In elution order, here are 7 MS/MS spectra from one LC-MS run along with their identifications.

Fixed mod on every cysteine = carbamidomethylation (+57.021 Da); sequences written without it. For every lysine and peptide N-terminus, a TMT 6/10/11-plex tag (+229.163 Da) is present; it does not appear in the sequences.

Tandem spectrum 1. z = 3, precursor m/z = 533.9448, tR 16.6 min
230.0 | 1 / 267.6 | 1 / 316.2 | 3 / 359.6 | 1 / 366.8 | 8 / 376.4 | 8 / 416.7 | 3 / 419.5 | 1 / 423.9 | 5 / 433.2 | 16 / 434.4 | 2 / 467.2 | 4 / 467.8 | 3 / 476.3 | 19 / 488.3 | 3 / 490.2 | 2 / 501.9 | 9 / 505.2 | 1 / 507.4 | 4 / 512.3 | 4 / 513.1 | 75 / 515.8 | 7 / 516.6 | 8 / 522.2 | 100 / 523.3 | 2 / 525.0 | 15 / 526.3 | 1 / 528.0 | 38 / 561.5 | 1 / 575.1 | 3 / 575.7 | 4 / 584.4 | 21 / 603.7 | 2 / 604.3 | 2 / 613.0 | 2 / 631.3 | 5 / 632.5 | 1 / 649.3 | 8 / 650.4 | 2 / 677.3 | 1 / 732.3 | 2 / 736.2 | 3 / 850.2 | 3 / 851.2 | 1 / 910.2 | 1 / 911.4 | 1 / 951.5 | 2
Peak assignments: {"416.7": "b7-18^2", "433.2": "y2", "476.3": "y7^2 or b8^2", "525.0": "b9-18^2", "528.0": "parent-18^3", "584.4": "b10^2", "603.7": "b11-18^2", "736.2": "b6", "850.2": "b7", "851.2": "b7+i"}
Assignment: STSGSSNTDTGK 0.99
Error: -1.7 ppm
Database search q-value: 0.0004
Observed mass: 1598.813 Da

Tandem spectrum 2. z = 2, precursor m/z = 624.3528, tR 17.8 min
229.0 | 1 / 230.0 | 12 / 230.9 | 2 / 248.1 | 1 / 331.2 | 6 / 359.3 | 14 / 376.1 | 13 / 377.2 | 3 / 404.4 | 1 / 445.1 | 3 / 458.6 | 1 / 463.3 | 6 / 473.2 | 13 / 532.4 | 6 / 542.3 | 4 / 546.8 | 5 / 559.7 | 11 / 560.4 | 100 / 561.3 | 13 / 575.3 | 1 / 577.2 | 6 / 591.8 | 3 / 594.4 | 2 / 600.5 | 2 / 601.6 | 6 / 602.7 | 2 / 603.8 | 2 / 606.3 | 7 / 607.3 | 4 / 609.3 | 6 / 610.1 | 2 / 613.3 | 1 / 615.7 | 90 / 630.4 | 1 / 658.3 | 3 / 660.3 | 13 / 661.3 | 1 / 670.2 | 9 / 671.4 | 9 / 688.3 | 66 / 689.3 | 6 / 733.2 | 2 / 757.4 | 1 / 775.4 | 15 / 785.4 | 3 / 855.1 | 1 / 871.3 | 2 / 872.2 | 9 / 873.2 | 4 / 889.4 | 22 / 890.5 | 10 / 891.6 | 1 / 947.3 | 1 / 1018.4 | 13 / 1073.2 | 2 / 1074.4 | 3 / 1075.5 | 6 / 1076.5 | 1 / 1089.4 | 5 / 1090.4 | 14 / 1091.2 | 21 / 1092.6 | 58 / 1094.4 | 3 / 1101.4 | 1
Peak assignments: {"331.2": "a1", "359.3": "b1 or y1-17", "376.1": "y1", "377.2": "y1+i", "463.3": "y2", "473.2": "b2", "532.4": "a3", "560.4": "y3 or b3", "615.7": "parent-18^2", "660.3": "a4", "670.2": "b4-18 or y4-18", "671.4": "y4-17 or b4-17", "688.3": "y4 or b4", "775.4": "y5", "785.4": "b5", "872.2": "b6", "873.2": "b6+i", "889.4": "y6", "890.5": "y6+i"}
Assignment: ENSQPSK 0.98
Error: -1.0 ppm
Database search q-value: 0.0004
Observed mass: 1246.691 Da

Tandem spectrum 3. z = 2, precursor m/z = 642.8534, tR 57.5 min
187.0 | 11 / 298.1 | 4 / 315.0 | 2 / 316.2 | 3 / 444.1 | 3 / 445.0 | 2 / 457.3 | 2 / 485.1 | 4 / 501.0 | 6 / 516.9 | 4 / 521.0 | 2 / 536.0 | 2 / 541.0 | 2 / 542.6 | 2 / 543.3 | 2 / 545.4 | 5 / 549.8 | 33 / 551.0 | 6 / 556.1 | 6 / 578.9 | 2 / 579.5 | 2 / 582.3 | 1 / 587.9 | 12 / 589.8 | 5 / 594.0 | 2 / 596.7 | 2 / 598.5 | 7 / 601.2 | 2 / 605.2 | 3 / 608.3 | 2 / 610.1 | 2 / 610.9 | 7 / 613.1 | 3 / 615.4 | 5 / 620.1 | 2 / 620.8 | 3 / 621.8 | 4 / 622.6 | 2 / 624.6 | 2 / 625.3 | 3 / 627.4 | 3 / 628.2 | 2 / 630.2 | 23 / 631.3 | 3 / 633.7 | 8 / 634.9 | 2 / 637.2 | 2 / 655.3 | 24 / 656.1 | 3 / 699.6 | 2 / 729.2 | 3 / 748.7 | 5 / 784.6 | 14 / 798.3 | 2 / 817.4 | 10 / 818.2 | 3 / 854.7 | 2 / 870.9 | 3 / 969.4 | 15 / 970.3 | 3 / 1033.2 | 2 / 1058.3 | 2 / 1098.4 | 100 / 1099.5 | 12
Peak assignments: {"187.0": "y2", "298.1": "y3-18", "444.1": "y4", "501.0": "y5", "556.1": "b3", "613.1": "y6-17", "627.4": "a4", "630.2": "y6", "631.3": "y6+i", "633.7": "parent-18^2", "637.2": "b4-18", "655.3": "b4", "656.1": "b4+i", "729.2": "y7", "784.6": "b5", "969.4": "b7", "970.3": "b7+i", "1098.4": "b8", "1099.5": "b8+i"}
Assignment: QVVVEGQEPA 0.99
Error: -0.1 ppm
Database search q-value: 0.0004
Observed mass: 1283.692 Da

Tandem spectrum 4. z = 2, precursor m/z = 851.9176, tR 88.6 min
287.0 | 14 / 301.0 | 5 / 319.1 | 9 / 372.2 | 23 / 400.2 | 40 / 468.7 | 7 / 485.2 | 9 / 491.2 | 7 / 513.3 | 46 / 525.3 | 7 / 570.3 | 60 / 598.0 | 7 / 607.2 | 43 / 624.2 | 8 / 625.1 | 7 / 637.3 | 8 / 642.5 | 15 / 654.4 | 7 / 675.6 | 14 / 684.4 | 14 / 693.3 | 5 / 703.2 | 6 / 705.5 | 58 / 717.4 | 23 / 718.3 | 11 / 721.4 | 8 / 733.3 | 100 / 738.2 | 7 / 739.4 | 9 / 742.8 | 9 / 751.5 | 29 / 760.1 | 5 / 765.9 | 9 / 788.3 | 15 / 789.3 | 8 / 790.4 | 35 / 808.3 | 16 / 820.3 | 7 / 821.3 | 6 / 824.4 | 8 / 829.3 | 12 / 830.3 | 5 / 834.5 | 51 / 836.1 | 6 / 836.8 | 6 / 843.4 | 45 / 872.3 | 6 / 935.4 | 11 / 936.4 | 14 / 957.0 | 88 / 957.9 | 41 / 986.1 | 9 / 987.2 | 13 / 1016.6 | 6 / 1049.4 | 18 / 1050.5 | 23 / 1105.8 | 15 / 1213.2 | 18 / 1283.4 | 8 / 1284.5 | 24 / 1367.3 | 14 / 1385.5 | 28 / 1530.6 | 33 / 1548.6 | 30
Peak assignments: {"319.1": "y2", "491.2": "y4", "654.4": "y5", "717.4": "b5", "718.3": "b5+i", "788.3": "b6", "789.3": "b6+i", "935.4": "b7", "1049.4": "b8", "1283.4": "b10", "1385.5": "y12-17", "1530.6": "b12-17"}
Assignment: ALSTDAFNYATYH 0.99
Error: +0.3 ppm
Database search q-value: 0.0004
Observed mass: 1701.821 Da

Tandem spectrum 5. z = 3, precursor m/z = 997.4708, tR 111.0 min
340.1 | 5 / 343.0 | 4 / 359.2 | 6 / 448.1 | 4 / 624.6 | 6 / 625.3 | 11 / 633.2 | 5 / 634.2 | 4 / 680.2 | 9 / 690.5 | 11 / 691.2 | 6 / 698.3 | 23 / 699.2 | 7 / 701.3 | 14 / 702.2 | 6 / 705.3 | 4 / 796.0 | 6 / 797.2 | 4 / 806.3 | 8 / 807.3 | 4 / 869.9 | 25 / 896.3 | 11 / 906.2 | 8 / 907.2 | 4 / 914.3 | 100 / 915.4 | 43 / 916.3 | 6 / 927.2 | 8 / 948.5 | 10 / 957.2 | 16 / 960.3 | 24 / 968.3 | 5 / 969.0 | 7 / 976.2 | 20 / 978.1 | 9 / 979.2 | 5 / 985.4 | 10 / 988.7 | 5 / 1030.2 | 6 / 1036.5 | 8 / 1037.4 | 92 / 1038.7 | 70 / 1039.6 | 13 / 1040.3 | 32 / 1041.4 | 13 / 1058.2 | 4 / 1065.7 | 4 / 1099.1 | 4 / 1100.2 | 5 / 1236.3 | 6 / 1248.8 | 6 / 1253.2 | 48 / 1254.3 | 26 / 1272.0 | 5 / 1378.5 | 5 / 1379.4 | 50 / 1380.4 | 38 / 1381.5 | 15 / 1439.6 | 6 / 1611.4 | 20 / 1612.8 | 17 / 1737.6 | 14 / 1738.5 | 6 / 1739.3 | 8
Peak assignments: {"448.1": "y5", "633.2": "y8", "869.9": "b16^2", "896.3": "y11-18", "906.2": "b7", "907.2": "b7+i", "914.3": "y11", "915.4": "y11+i", "985.4": "y12", "1037.4": "b8", "1038.7": "b21^2", "1099.1": "y14", "1253.2": "y16", "1254.3": "y16+i", "1272.0": "b27^2", "1378.5": "b30-18^2", "1379.4": "b12", "1380.4": "b12+i", "1611.4": "y20", "1737.6": "b16", "1738.5": "b16+i"}
Assignment: LYQSAGGMPGGMPGGFPGGGAPPSGGASSGPT 0.90
Error: +0.1 ppm
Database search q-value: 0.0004
Observed mass: 2989.391 Da

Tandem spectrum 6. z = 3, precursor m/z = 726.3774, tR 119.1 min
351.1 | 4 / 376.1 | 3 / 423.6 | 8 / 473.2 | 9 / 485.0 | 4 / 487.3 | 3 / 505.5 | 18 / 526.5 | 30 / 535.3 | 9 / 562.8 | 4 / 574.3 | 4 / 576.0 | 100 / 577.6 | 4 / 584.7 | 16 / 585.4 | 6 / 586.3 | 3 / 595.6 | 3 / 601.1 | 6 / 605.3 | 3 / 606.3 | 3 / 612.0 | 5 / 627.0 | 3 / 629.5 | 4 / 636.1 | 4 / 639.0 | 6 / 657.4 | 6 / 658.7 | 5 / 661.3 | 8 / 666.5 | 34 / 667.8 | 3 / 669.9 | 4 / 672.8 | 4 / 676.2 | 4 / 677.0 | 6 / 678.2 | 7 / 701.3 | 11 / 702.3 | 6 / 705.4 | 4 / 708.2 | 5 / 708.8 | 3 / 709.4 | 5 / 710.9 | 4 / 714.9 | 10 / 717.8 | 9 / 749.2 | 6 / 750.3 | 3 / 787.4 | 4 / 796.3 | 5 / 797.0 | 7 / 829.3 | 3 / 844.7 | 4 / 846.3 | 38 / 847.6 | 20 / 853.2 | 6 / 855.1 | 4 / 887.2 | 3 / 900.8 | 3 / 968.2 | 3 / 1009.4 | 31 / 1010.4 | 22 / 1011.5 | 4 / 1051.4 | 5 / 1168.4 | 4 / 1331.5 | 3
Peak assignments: {"423.6": "y7^2", "505.5": "y8^2", "526.5": "b8-18^2", "535.3": "b8^2", "576.0": "b9-18^2", "584.7": "b9^2", "605.3": "y10^2", "666.5": "b10^2", "701.3": "b4", "702.3": "b4+i", "714.9": "b11^2", "749.2": "y6", "750.3": "y6+i", "829.3": "y7-17", "846.3": "y7", "1009.4": "y8", "1010.4": "y8+i"}
Assignment: GEVWPGLTVYPDFTNPR 0.90
Error: -2.4 ppm
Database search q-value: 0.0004
Observed mass: 2176.110 Da

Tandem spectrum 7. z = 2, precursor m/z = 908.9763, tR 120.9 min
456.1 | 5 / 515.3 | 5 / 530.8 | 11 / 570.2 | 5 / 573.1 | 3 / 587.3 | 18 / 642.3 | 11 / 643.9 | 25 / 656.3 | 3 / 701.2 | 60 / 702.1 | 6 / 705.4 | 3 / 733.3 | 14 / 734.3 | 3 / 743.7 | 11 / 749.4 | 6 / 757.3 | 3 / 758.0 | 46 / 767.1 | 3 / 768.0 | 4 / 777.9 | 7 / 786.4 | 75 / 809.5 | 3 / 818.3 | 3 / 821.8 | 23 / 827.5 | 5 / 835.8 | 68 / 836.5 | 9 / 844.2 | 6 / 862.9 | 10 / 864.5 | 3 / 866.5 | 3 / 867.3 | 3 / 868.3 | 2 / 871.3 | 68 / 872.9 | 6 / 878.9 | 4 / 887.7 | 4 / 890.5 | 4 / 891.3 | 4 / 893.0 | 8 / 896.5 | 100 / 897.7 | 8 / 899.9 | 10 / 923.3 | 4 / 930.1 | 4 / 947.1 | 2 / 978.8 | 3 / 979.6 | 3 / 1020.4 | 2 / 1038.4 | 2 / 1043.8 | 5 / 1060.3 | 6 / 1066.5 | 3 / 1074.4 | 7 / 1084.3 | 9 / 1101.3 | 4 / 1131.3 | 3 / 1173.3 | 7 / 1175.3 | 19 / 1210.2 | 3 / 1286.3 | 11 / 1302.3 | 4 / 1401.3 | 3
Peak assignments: {"530.8": "y6", "587.3": "b8^2", "643.9": "y7", "701.2": "b10^2", "758.0": "b11^2", "786.4": "b12^2", "835.8": "b13^2", "871.3": "b14^2", "899.9": "parent-18^2", "923.3": "b6", "1060.3": "b7", "1173.3": "b8", "1286.3": "b9", "1302.3": "y12", "1401.3": "b10"}
Assignment: VADYMNHLIDIGVAG 0.99
Error: -0.6 ppm
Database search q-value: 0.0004
Observed mass: 1815.938 Da

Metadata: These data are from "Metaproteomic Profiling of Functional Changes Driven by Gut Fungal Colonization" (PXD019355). Sample origin: Mus musculus. Gnotobiotic mice were colonized with a bacterial consortium, a fungal consortium, both, or kept germ-free to study how gut fungi change the host proteome. Jejunal tissue was analysed with TMT 6-plex labelling, with several samples mixed in each run. Sample conditions: material: jejunal tissue. Digest: trypsin. The peptide ions were fragmented by CID; the mass spectrometer was Orbitrap Fusion Lumos. Fragment tolerance: 0.5 m/z.